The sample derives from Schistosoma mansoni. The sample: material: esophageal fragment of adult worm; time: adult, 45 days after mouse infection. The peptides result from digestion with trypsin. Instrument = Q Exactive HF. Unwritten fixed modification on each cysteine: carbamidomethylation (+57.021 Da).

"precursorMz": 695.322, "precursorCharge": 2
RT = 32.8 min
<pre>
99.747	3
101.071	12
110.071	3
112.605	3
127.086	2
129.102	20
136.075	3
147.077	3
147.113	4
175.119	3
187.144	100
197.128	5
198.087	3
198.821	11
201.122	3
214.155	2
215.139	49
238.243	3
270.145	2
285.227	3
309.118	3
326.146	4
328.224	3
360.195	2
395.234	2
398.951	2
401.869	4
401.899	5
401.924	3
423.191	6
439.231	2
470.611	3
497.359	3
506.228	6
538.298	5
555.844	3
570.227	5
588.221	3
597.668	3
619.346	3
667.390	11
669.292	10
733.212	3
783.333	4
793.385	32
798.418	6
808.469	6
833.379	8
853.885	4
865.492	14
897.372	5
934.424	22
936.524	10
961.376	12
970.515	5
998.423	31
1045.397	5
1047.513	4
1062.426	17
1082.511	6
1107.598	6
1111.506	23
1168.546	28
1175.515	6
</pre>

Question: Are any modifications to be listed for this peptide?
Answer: Yes, specifically oxidation on M8 and oxidation on M9.

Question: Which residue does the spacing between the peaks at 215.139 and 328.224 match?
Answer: The spacing of 113.085 matches leucine or isoleucine (L/I), whose residue mass is 113.084.

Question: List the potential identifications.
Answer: TIITNNYM(+15.99)M(+15.99)EK 0.99

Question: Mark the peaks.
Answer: {"147.11": "y1", "423.19": "y3", "570.23": "y4", "961.38": "y7", "1062.43": "y8", "1175.52": "y9", "215.14": "b2", "328.22": "b3", "129.10": "y1-H2O", "506.23": "y4-CH4SO", "669.29": "y5-CH4SO", "783.33": "y6-CH4SO", "897.37": "y7-CH4SO", "998.42": "y8-CH4SO", "1045.40": "y8-NH3", "1111.51": "y9-CH4SO", "197.13": "b2-H2O", "187.14": "a2", "136.08": "immonium Y"}

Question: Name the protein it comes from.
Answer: Phosphatidylinositol transfer protein (A0A5K4FAB3), residues 109 to 119.

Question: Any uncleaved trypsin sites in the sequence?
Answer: Zero.